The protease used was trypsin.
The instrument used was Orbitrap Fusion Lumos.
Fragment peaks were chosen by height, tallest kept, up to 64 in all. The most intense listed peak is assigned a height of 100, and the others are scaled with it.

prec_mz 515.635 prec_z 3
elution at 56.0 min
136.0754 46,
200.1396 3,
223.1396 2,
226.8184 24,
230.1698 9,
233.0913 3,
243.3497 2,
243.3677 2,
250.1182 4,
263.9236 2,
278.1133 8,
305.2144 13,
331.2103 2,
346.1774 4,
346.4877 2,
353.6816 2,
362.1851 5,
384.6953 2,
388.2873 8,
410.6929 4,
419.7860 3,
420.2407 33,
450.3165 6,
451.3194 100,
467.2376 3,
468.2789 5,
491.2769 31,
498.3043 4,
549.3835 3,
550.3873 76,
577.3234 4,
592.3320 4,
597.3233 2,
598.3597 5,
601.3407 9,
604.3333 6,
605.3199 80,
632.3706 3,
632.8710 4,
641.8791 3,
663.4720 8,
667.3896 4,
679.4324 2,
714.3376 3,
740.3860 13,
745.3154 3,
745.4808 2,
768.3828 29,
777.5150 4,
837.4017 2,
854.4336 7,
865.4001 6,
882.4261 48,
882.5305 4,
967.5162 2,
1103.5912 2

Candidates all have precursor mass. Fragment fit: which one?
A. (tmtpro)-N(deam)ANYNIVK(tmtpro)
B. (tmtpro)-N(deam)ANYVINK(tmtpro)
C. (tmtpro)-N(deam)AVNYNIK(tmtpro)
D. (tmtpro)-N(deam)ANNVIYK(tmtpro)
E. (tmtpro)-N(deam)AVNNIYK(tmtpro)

The answer is (tmtpro)-N(deam)ANYNIVK(tmtpro), option A.

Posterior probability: 99%
Assignments: y(1) = 451.3194, y(2) = 550.3873, y(3) = 663.4720, y(4) = 777.5150, b(1) = 420.2407, b(2) = 491.2769, b(3) = 605.3199, b(4) = 768.3828, b(5) = 882.4261, b(5)-NH3 = 865.4001, a(3) = 577.3234, a(4) = 740.3860, a(5) = 854.4336, int. NY-CO = 250.1182, int. NY = 278.1133, immonium Y = 136.0754, whole tag = 305.2144